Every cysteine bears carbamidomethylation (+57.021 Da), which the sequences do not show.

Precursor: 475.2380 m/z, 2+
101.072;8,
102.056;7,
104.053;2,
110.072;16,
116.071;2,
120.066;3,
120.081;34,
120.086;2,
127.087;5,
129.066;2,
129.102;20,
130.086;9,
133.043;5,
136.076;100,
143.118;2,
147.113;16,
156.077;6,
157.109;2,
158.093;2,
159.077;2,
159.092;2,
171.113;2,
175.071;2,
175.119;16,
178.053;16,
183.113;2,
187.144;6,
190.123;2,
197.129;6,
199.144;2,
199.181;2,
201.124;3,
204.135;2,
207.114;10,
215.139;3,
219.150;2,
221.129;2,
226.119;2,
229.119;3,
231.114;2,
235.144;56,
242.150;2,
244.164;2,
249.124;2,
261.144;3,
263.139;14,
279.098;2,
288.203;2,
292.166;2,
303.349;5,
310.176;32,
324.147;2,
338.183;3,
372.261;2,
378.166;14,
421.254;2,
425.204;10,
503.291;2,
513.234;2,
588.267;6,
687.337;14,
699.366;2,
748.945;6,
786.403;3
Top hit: YVVYDYK
Probability: 99%
Modified residues: none; Error: +2.3 ppm; Matched intensity: 58%
Ion assignments: y1-H2O at 129.102 | y1-NH3 at 130.086 | imm. Y at 136.076 | y1 at 147.113 | int. VV at 199.144 | a2 at 235.144 | b2 at 263.139 | int. YD at 279.098 | y2-H2O at 292.166 | y2 at 310.176 | int. VYD at 378.166 | y3 at 425.204 | y4 at 588.267 | y5 at 687.337 | y6 at 786.403

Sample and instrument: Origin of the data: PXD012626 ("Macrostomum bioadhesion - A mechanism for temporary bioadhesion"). The sample is from Macrostomum lignano. Conditions of this sample: strain: DV1; material: tail tissue; extract: deglycosylated. Proteolysis was carried out with trypsin. For these measurements the instrument was Q Exactive and fragmentation was done by HCD.